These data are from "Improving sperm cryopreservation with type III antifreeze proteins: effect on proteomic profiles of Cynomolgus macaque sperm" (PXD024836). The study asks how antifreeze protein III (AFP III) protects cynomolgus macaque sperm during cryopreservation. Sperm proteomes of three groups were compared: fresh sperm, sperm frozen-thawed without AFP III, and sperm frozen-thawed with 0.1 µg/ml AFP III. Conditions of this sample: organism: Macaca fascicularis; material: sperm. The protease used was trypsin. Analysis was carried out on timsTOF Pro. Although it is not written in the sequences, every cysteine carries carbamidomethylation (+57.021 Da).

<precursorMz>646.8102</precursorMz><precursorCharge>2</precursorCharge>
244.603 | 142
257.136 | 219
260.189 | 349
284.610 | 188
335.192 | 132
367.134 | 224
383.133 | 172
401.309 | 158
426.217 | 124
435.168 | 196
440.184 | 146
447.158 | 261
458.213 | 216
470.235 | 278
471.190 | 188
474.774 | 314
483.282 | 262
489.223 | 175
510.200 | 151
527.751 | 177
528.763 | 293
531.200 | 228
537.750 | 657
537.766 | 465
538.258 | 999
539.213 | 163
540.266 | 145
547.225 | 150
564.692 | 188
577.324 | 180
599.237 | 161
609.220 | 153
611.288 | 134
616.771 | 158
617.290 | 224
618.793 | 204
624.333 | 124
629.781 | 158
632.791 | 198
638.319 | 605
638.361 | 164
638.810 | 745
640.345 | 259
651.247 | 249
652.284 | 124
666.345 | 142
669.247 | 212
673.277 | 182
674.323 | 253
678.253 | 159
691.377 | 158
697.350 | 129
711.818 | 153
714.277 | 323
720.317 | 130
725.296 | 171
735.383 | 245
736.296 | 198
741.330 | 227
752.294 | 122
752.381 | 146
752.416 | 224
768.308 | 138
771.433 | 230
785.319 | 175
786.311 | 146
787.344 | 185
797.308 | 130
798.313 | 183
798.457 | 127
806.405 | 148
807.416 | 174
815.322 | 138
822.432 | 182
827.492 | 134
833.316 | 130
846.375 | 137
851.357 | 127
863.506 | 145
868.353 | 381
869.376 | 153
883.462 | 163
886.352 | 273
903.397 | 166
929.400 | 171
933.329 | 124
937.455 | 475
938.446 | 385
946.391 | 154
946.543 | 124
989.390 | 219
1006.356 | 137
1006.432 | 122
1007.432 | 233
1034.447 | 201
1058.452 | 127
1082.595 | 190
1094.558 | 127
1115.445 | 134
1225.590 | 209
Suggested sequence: AFHDNEATFLK
Assignment confidence: 99%
Other candidates: none close
Formula: C59H85N15O18 | Matched intensity: 17% | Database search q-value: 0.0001 | Order not fixed by the main ion series: N5-E6, F9-K11
Fragment matches: 937.455 y8 | 537.766 y9++ | 868.353 b8-H2O | 714.277 b6 | 528.763 y9-H2O++ | 886.352 b8 | 435.168 b8-NH3++ | 284.610 b5-NH3++ | 471.190 b4 | 822.432 y7 | 785.319 b7 | 691.377 y6-NH3 | 768.308 b7-NH3 | 611.288 y10++